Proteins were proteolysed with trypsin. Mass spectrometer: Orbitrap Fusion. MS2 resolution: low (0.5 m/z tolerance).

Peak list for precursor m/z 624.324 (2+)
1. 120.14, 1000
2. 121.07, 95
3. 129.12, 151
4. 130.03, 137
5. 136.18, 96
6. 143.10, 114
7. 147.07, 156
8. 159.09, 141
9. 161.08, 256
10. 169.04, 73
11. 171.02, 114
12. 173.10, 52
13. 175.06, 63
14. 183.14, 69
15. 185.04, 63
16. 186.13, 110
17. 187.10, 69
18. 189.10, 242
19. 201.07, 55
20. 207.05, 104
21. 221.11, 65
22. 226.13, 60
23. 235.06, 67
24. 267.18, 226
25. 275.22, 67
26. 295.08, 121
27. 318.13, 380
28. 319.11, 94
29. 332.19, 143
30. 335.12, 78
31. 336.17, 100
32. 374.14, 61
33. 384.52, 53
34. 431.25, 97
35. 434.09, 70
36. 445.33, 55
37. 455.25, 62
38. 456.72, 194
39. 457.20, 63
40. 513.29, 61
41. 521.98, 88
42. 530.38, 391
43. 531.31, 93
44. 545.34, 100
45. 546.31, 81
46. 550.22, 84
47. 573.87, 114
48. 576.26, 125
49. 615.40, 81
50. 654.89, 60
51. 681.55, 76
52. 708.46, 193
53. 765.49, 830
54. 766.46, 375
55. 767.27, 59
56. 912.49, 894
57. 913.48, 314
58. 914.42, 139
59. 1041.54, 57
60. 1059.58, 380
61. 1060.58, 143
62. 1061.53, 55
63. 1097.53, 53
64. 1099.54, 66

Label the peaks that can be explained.
147.07 y1, 275.22 y2, 332.19 y3, 431.25 y4, 545.34 y5, 708.46 y6, 765.49 y7, 912.49 y8, 456.72 y8²⁺, 1059.58 y9, 530.38 y9²⁺, 573.87 y10²⁺, 189.10 b2, 336.17 b3, 129.12 y1-H2O, 1041.54 y9-H2O, 171.02 b2-H2O, 318.13 b3-H2O, 161.08 a2, 455.25 a4, 615.40 parent-H2O²⁺, 120.14 imm F, 136.18 imm Y, 766.46 y7 M+1, 913.48 y8 M+1, 1060.58 y9 M+1

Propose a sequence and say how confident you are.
{"TSFFGYNVGKK": 0.99}

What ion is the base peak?
The peak at m/z 120.14 is assigned to imm F, which represents the immonium ion of phenylalanine.

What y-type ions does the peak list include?
y1, y2, y3, y4, y5, y6, y7, y8, y9 and y10.

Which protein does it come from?
Jacalin-related lectin 22 (JAL22, O80950), residues 261 to 271 (not unique: other genes encoding it, 1).

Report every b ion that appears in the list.
b2 and b3.